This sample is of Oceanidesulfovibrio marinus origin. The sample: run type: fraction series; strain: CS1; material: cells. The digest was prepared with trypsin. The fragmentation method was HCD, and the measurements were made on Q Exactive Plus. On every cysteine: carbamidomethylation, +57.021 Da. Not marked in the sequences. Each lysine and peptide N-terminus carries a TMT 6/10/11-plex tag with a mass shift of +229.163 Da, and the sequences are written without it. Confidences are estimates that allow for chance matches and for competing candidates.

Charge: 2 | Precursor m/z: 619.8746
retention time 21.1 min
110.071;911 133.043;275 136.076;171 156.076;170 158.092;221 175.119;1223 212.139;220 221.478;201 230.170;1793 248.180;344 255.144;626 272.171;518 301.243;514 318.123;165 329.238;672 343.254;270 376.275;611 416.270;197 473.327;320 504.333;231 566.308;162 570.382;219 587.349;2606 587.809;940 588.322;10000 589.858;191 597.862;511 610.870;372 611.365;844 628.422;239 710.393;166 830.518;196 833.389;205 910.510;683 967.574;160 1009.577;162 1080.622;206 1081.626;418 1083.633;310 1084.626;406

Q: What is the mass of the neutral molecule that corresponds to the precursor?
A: Evaluating 2 × (m/z − 1.00728) gives 1237.735 Da.

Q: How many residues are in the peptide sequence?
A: The peptide has 9 residues.

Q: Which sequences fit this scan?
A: VSLVTTHPR
Match confidence: 99%

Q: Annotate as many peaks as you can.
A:
- 110.071: H immonium
- 158.092: y1-NH3
- 175.119: y1
- 230.170: cleaved tag
- 255.144: y2-NH3
- 272.171: y2
- 301.243: a1
- 329.238: b1
- 416.270: b2
- 610.870: parent-H2O(2+)
- 611.365: parent-NH3(2+)
- 628.422: b4
- 710.393: y6
- 830.518: b6
- 910.510: y8
- 967.574: b7

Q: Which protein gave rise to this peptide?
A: 4-hydroxythreonine-4-phosphate dehydrogenase PdxA (pdxA, A0ABX6NCI3), residues 167 to 175.

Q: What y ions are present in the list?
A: y1, y2, y6 and y8.

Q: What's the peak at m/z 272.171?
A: The peak at m/z 272.171 comes from y2, that is, the last 2 residues (PR), charge 1+.